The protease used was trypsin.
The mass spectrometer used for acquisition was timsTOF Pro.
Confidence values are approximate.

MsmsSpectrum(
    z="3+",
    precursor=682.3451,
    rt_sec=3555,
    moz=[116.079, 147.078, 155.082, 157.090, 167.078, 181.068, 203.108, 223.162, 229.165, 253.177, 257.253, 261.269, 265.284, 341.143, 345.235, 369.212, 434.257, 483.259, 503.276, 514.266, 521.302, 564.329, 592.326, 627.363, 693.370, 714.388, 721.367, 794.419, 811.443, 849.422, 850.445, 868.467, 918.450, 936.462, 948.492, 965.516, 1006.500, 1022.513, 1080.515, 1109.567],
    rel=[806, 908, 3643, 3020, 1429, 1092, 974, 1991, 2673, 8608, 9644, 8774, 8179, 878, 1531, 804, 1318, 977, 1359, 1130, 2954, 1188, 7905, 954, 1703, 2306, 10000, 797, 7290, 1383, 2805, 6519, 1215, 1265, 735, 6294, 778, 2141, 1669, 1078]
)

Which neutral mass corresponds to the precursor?
It comes to 2044.013 Da, via (m/z − 1.00728) × 3.

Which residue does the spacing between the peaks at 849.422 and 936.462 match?
Gap 87.040: serine (S), residue mass 87.032.

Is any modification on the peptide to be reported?
Yes, a TMTpro tag on the N-terminus.

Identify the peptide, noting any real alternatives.
(tmtpro)-ESAEQSSGPGPSLRPQN
Confidence: 0.99
Other possibilities: n/a

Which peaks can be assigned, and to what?
* 721.367 = b4
* 592.326 = b3
* 811.443 = y7
* 868.467 = y8
* 965.516 = y9
* 155.082 = GP internal
* 850.445 = y8-H2O
* 714.388 = y6
* 693.370 = a4
* 1080.515 = b8
* 849.422 = b5
* 503.276 = b2-H2O
* 434.257 = b1
* 936.462 = b6
* 918.450 = b6-H2O
* 564.329 = a3
* 514.266 = y4
* 1109.567 = y11
* 483.259 = y9++
* 627.363 = y5
* 341.143 = y3-NH3
* 794.419 = y7-NH3
* 948.492 = y9-NH3

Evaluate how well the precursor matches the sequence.
Computed m/z 682.3455, giving -0.6 ppm error.

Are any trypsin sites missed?
Zero missed sites.

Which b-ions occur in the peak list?
b1, b3, b4, b5, b6 and b8.